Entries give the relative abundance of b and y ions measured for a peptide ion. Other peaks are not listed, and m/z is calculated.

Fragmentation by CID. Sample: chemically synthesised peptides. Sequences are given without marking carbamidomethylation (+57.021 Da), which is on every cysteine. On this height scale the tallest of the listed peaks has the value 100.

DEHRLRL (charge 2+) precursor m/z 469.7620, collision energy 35
peak 132.102 I=1 y1
peak 245.077 I=25 b2
peak 269.622 I=23 b4++
peak 279.198 I=6 y4++
peak 288.203 I=39 y2
peak 326.164 I=14 b5++
peak 347.727 I=6 y5++
peak 382.136 I=16 b3
peak 401.287 I=7 y3
peak 404.215 I=100 b6++
peak 412.248 I=62 y6++
peak 538.237 I=7 b4
peak 557.388 I=5 y4
peak 651.321 I=2 b5
peak 694.447 I=12 y5
peak 807.422 I=33 b6
peak 823.490 I=1 y6

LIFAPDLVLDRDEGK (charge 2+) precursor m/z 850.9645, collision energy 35
peak 333.177 I=6 y3
peak 374.244 I=14 b3
peak 416.712 I=1 y7++
peak 445.281 I=8 b4
peak 448.204 I=2 y4
peak 466.246 I=1 y8++
peak 522.788 I=7 y9++
peak 542.334 I=1 b5
peak 580.301 I=1 y10++
peak 604.305 I=27 y5
peak 627.366 I=1 b11++
peak 628.828 I=51 y11++
peak 657.361 I=5 b6
peak 664.346 I=20 y12++
peak 719.332 I=10 y6
peak 737.880 I=78 y13++
peak 749.401 I=1 b13++
peak 770.445 I=3 b7
peak 777.912 I=1 b14++
peak 794.422 I=9 y14++
peak 832.416 I=27 y7
peak 869.513 I=5 b8
peak 931.484 I=16 y8
peak 982.597 I=2 b9
peak 1044.568 I=32 y9
peak 1097.624 I=7 b10
peak 1159.595 I=6 y10
peak 1253.725 I=3 b11
peak 1256.648 I=100 y11
peak 1327.685 I=13 y12
peak 1368.752 I=15 b12
peak 1474.754 I=14 y13
peak 1497.795 I=11 b13
peak 1554.816 I=3 b14
peak 1587.838 I=1 y14

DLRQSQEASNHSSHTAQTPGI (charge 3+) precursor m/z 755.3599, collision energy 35
peak 229.118 I=1 b2
peak 286.176 I=27 y3
peak 364.688 I=1 b6++
peak 385.219 I=1 b3
peak 387.224 I=7 y4
peak 429.209 I=1 b7++
peak 456.233 I=1 y9++
peak 464.728 I=1 b8++
peak 499.749 I=1 y10++
peak 508.244 I=1 b9++
peak 513.278 I=1 b4
peak 515.282 I=1 y5
peak 565.265 I=1 b10++
peak 568.278 I=1 y11++
peak 586.320 I=1 y6
peak 600.310 I=1 b5
peak 625.300 I=1 y12++
peak 633.795 I=5 b11++
peak 668.816 I=2 y13++
peak 677.311 I=3 b12++
peak 687.367 I=2 y7
peak 704.334 I=2 y14++
peak 720.827 I=3 b13++
peak 728.369 I=3 b6
peak 789.356 I=5 b14++
peak 824.426 I=1 y8
peak 832.885 I=1 y16++
peak 839.880 I=4 b15++
peak 857.411 I=3 b7
peak 875.399 I=14 b16++
peak 876.401 I=2 y17++
peak 911.458 I=1 y9
peak 928.448 I=1 b8
peak 939.428 I=37 b17++
peak 940.430 I=6 y18++
peak 989.952 I=100 b18++
peak 998.490 I=2 y10
peak 1015.480 I=1 b9
peak 1018.481 I=1 y19++
peak 1038.478 I=1 b19++
peak 1129.523 I=1 b10
peak 1135.549 I=1 y11
peak 1266.582 I=1 b11
peak 1336.624 I=1 y13
peak 1353.614 I=1 b12
peak 1440.646 I=1 b13
peak 1577.705 I=1 b14
peak 1749.790 I=1 b16

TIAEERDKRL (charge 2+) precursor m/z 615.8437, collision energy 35
peak 215.139 I=1 b2
peak 286.176 I=1 b3
peak 288.203 I=2 y2
peak 344.217 I=2 y5++
peak 408.738 I=6 y6++
peak 415.219 I=1 b4
peak 416.298 I=74 y3
peak 472.246 I=1 b8++
peak 473.259 I=1 y7++
peak 508.778 I=1 y8++
peak 531.325 I=1 y4
peak 544.261 I=1 b5
peak 550.296 I=10 b9++
peak 687.426 I=1 y5
peak 700.362 I=1 b6
peak 815.389 I=100 b7
peak 816.469 I=36 y6
peak 943.484 I=2 b8
peak 945.511 I=1 y7
peak 1016.548 I=1 y8

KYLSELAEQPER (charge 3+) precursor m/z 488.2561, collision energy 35
peak 175.119 I=5 y1
peak 201.111 I=13 y3++
peak 203.128 I=1 b3++
peak 265.140 I=5 y4++
peak 292.166 I=1 b2
peak 304.162 I=3 y2
peak 311.166 I=1 b5++
peak 329.661 I=14 y5++
peak 365.180 I=12 y6++
peak 367.708 I=8 b6++
peak 401.214 I=100 y3
peak 403.226 I=35 b7++
peak 405.250 I=8 b3
peak 421.722 I=6 y7++
peak 467.748 I=35 b8++
peak 486.243 I=1 y8++
peak 492.282 I=1 b4
peak 529.273 I=43 y4
peak 531.777 I=83 b9++
peak 580.303 I=1 b10++
peak 586.301 I=1 y10++
peak 621.324 I=18 b5
peak 644.825 I=5 b11++
peak 658.315 I=34 y5
peak 667.833 I=2 y11++
peak 729.353 I=10 y6
peak 734.408 I=31 b6
peak 805.445 I=27 b7
peak 842.437 I=1 y7
peak 934.488 I=8 b8
peak 971.479 I=1 y8
peak 1058.511 I=1 y9
peak 1062.547 I=4 b9

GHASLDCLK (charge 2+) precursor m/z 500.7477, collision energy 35
peak 147.113 I=1 y1
peak 177.082 I=1 b4++
peak 195.088 I=44 b2
peak 260.197 I=2 y2
peak 266.125 I=19 b3
peak 268.131 I=1 y4++
peak 291.138 I=1 b6++
peak 353.157 I=4 b4
peak 368.189 I=1 y6++
peak 371.153 I=1 b7++
peak 420.228 I=27 y3
peak 427.695 I=3 b8++
peak 466.241 I=5 b5
peak 472.237 I=8 y8++
peak 535.254 I=10 y4
peak 581.268 I=16 b6
peak 648.339 I=9 y5
peak 735.371 I=52 y6
peak 741.298 I=4 b7
peak 806.408 I=100 y7
peak 854.383 I=9 b8

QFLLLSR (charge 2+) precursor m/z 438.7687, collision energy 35
peak 175.119 I=8 y1
peak 262.151 I=99 y2
peak 276.134 I=12 b2
peak 301.205 I=9 y5++
peak 375.235 I=100 y3
peak 389.218 I=10 b3
peak 488.319 I=37 y4
peak 502.302 I=5 b4
peak 601.403 I=28 y5
peak 615.386 I=7 b5
peak 702.419 I=3 b6
peak 748.472 I=5 y6

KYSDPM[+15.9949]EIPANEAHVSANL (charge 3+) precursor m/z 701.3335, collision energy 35
peak 246.145 I=2 y2
peak 292.166 I=2 b2
peak 296.142 I=3 b5++
peak 317.182 I=4 y3
peak 356.193 I=4 y7++
peak 379.198 I=1 b3
peak 404.214 I=4 y4
peak 420.714 I=2 y8++
peak 434.181 I=12 b7++
peak 477.736 I=4 y9++
peak 490.723 I=47 b8++
peak 494.225 I=11 b4
peak 503.282 I=4 y5
peak 513.254 I=6 y10++
peak 539.250 I=11 b9++
peak 561.781 I=35 y11++
peak 591.277 I=8 b5
peak 618.323 I=10 y12++
peak 631.790 I=8 b11++
peak 640.341 I=5 y6
peak 696.311 I=1 b12++
peak 711.378 I=3 y7
peak 731.830 I=2 b13++
peak 738.313 I=9 b6
peak 756.362 I=2 y14++
peak 800.359 I=8 b14++
peak 804.888 I=12 y15++
peak 840.421 I=3 y8
peak 849.893 I=15 b15++
peak 862.401 I=2 y16++
peak 867.355 I=20 b7
peak 893.409 I=18 b16++
peak 905.917 I=2 y17++
peak 928.928 I=53 b17++
peak 954.464 I=6 y9
peak 980.439 I=31 b8
peak 985.949 I=53 b18++
peak 987.449 I=100 y18++
peak 1025.501 I=3 y10
peak 1077.492 I=3 b9
peak 1122.554 I=35 y11
peak 1148.529 I=2 b10
peak 1235.638 I=1 y12
peak 1462.652 I=1 b13

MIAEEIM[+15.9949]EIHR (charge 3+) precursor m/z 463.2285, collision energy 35
peak 175.119 I=3 y1
peak 213.135 I=1 y3++
peak 245.132 I=15 b2
peak 312.178 I=1 y2
peak 316.169 I=2 b3
peak 351.174 I=2 y5++
peak 407.716 I=3 y6++
peak 425.262 I=1 y3
peak 445.212 I=18 b4
peak 472.237 I=2 y7++
peak 536.758 I=4 y8++
peak 554.305 I=2 y4
peak 572.277 I=100 y9++
peak 574.254 I=2 b5
peak 607.283 I=1 b10++
peak 628.819 I=42 y10++
peak 687.338 I=1 b6
peak 701.340 I=1 y5
peak 814.424 I=1 y6
peak 834.374 I=1 b7
peak 943.467 I=1 y7
peak 963.416 I=1 b8
peak 1072.509 I=1 y8

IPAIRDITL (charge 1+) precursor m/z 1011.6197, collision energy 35
peak 282.181 I=1 b3
peak 395.265 I=3 b4
peak 551.366 I=23 b5
peak 617.362 I=3 y5
peak 666.393 I=37 b6
peak 730.446 I=8 y6
peak 779.477 I=9 b7
peak 801.483 I=31 y7
peak 880.525 I=28 b8
peak 898.536 I=100 y8